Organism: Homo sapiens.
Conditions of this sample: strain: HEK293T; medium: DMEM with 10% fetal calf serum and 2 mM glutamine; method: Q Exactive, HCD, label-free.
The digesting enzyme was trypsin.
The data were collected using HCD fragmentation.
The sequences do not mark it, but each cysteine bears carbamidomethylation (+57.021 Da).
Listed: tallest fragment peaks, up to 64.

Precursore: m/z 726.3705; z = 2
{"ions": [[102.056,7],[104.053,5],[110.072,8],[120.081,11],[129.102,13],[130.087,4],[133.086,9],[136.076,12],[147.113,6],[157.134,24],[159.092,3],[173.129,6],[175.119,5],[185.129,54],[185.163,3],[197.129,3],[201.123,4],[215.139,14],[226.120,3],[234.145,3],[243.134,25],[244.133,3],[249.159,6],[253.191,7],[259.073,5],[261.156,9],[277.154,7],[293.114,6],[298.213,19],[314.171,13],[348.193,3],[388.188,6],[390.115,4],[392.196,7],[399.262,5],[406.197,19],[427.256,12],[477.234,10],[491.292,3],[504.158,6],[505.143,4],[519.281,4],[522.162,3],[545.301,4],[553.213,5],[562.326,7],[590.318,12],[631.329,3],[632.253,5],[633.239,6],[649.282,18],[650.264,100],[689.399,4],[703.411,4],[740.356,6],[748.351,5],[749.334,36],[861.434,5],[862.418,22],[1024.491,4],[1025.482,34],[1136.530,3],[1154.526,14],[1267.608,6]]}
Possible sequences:
1) LALEYIVPCMN(+0.98)K | very strong
Formula: C65H106N14O19S2; Theoretical neutral mass: 1450.7200 Da; Protein match: Egl nine homolog 1 (EGLN1, Q9GZT9); Species: Homo sapiens
Ions assigned: y_5 = 650.264 | b_2 = 185.129 | y_6 = 749.334 | y_8 = 1025.482 | internal LE = 243.134 | a_2 = 157.134 | y_7 = 862.418 | b_3 = 298.213 | internal LEY = 406.197 | internal LE-CO = 215.139 | y_9 = 1154.526 | internal ALE = 314.171 | y_1-H2O = 129.102 | b_5 = 590.318 | imm(Y) = 136.076 | b_4 = 427.256 | internal ALEY = 477.234 | internal YI = 277.154 | imm(E) = 102.056 | a_5 = 562.326 | internal YI-CO = 249.159 | y_1 = 147.113 | internal EY = 293.114 | internal LEY-H2O = 388.188 | y_10 = 1267.608 | y_5-NH3 = 633.239 | internal PCMN(+0.98) = 504.158 | imm(M) = 104.053 | a_4 = 399.262 | y_4 = 553.213 | internal LEYI = 519.281 | b_6 = 703.411 | y_1-NH3 = 130.087 | internal VP = 197.129